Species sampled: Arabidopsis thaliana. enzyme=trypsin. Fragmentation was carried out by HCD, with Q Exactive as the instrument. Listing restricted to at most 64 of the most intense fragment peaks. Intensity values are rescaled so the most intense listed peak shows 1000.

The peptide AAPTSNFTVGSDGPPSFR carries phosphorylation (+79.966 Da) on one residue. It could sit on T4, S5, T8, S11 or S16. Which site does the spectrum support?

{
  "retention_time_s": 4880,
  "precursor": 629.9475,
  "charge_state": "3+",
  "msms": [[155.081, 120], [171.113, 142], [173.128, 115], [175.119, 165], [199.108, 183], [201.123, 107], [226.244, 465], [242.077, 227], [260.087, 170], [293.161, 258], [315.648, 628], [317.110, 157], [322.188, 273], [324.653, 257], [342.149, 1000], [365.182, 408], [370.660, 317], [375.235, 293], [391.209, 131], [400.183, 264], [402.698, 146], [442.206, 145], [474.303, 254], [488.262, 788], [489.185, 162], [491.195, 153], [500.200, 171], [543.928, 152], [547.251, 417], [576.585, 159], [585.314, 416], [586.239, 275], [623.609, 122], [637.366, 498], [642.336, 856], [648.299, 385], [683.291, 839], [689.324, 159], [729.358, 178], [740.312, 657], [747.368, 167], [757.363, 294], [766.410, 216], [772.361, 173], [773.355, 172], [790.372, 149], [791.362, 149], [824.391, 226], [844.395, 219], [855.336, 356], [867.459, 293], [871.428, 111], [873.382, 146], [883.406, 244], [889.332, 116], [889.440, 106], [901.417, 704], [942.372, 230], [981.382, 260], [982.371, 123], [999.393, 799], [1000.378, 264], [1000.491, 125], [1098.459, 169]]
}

The observation of y5++ at 342.149, y5 at 683.291 and y6 at 740.312 is consistent with S16 and inconsistent with S11. ion(s): y5++ at 342.149, y5 at 683.291 and y9 at 999.393 | fits: S16 | does not fit: T8. Putting the modification on S16 matches y5++ at 342.149, y5 at 683.291 and y9 at 999.393; putting it on S5 does not. site: S16 | peptide: AAPTSNFTVGSDGPPS[+79.9663]FR.

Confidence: 0.99
Interpreted peaks: 175.119 is y1, 322.188 is y2, 489.185 is y3, 586.239 is y4, 683.291 is y5, 342.149 is y5++, 740.312 is y6, 370.660 is y6++, 855.336 is y7, 942.372 is y8, 999.393 is y9, 500.200 is y9++, 1098.459 is y10, 873.382 is y16++, 689.324 is b7, 790.372 is b8, 889.440 is b9, 391.209 is y3-H3PO4, 488.262 is y4-H3PO4, 585.314 is y5-H3PO4, 293.161 is y5-H3PO4++, 642.336 is y6-H3PO4, 757.363 is y7-H3PO4, 844.395 is y8-H3PO4, 901.417 is y9-H3PO4, 981.382 is y9-H2O, 982.371 is y9-NH3, 491.195 is y9-H2O++, 1000.491 is y10-H3PO4, 824.391 is y16-H3PO4++, 772.361 is b8-H2O, 871.428 is b9-H2O, 155.081 is int. GP, 171.113 is int. PT-CO, 173.128 is int. TV-CO, 199.108 is int. PT, 201.123 is int. TV, 242.077 is int. GSD-H2O, 260.087 is int. GSD, 317.110 is int. GSDG, 400.183 is int. PTSN, 547.251 is int. PTSNF, 648.299 is int. PTSNFT